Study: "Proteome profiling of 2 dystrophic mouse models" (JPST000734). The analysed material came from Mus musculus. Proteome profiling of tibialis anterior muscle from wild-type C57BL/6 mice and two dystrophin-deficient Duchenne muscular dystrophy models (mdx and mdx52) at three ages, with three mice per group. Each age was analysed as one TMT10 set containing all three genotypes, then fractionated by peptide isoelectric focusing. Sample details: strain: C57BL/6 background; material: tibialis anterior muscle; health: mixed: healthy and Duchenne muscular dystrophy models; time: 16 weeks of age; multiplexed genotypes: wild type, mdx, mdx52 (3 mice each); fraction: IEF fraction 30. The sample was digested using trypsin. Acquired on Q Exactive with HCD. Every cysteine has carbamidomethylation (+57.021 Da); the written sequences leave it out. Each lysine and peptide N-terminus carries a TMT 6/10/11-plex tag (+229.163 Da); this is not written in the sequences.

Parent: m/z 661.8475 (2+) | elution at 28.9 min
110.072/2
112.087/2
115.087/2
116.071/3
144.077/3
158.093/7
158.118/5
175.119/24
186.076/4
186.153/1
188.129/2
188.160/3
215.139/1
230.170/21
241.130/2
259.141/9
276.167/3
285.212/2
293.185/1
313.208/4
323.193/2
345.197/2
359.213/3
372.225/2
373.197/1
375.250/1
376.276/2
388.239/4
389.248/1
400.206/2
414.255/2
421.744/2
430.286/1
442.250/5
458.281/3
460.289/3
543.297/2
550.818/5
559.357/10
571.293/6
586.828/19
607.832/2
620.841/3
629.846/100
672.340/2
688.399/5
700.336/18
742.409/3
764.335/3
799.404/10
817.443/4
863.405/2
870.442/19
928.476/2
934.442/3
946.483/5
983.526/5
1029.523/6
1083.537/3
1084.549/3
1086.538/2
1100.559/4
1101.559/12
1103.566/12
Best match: M[+15.9949]EEEVAITR - 0.99
Precursor mass error: +4.1 ppm
Matched intensity: 67%
Cleavages seen: 8 of 8
Source protein: 2-oxoglutarate dehydrogenase complex component E1 (Ogdh, Q60597)
Species: Mus musculus
Assigned peaks: y1 at 175.119, y2 at 276.167, y3 at 389.248, y4 at 460.289, y5 at 559.357, y6 at 688.399, y7 at 817.443, y8 at 946.483, b4 at 764.335, b5 at 863.405, b6 at 934.442, y1-NH3 at 158.093, y2-NH3 at 259.141, y3-NH3 at 372.225, y8-H2O at 928.476, b2-CH4SO at 442.250, b3-CH4SO at 571.293, b4-CH4SO at 700.336, b5-CH4SO at 799.404, b6-CH4SO at 870.442, b7-CH4SO at 983.526, b7-H2O at 1029.523, prec-CH4SO++ at 629.846, immonium R-NH3 at 112.087, whole tag at 230.170